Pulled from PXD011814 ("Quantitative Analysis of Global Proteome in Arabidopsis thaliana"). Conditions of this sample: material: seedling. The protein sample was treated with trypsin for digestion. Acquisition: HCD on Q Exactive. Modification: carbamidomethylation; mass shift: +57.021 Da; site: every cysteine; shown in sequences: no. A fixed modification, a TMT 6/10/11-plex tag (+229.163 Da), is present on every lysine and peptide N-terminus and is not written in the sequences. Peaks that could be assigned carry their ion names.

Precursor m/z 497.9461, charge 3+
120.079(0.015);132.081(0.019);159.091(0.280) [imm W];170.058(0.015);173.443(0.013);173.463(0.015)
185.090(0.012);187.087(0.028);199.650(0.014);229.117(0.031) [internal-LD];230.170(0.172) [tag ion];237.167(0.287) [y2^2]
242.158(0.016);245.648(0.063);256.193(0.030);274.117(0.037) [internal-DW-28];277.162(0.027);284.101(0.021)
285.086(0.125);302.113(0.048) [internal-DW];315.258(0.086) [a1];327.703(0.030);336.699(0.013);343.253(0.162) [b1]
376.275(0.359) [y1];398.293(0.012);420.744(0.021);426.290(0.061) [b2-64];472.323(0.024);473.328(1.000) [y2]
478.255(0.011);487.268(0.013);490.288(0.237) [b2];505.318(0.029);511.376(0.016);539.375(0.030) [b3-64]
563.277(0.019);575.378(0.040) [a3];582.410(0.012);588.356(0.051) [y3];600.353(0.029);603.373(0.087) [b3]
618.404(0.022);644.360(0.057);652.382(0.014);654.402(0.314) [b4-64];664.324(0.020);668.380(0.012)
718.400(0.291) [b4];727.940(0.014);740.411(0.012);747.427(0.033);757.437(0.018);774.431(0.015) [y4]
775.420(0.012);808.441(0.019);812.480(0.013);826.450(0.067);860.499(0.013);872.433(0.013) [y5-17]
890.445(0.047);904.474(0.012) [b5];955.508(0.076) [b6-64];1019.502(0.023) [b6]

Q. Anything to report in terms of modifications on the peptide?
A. Yes, it carries oxidation on M2.

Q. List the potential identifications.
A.
  IM(+15.99)LDWDPK: 99%

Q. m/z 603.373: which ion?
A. Identity of m/z 603.373: b3 - the first 3 residues (IML), charge 1+.

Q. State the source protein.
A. Small ribosomal subunit protein uS3x (RPS3C, Q9FJA6), residues 188 to 195; the same sequence is also encoded elsewhere (other genes: 1).

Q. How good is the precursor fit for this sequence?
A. The calculated value is m/z 497.9476, and the resulting error is -3.0 ppm.